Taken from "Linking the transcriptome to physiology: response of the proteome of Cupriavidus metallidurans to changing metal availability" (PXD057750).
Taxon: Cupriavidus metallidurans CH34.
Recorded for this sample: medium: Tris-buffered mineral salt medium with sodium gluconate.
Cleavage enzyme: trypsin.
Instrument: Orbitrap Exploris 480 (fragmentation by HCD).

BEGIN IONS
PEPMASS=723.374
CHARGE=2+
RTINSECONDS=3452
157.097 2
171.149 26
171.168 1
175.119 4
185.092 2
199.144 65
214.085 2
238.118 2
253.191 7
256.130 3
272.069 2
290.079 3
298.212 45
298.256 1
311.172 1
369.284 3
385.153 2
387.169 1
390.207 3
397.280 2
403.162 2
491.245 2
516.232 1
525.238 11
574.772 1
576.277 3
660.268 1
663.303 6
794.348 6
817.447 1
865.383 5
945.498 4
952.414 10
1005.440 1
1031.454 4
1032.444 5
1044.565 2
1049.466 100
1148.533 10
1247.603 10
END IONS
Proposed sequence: VVVVPSAMSGETNR (99%)
Modifications: none
Formula: C60H104N18O21S
Calculated mass: 1444.7344 Da
Cleavages seen: 10 of 13
Protein match: Aspartokinase (lysC, Q1LPF1)
Position in protein: 36-49
Species: Cupriavidus metallidurans
Measured neutral mass: 1444.733 Da
Order not shown by the fragments: G10-E11, T12-N13
Assignments: 157.097 internal PS-CO, 171.149 a2, 175.119 y1, 185.092 internal PS, 199.144 b2, 238.118 internal PSA-H2O, 256.130 internal PSA, 298.212 b3, 369.284 a4, 387.169 internal PSAM, 390.207 y3, 397.280 b4, 516.232 y10-H2O++, 525.238 y10++, 574.772 y11++, 576.277 y5, 663.303 y6, 794.348 y7, 865.383 y8, 952.414 y9, 1031.454 y10-H2O, 1032.444 y10-NH3, 1049.466 y10, 1148.533 y11, 1247.603 y12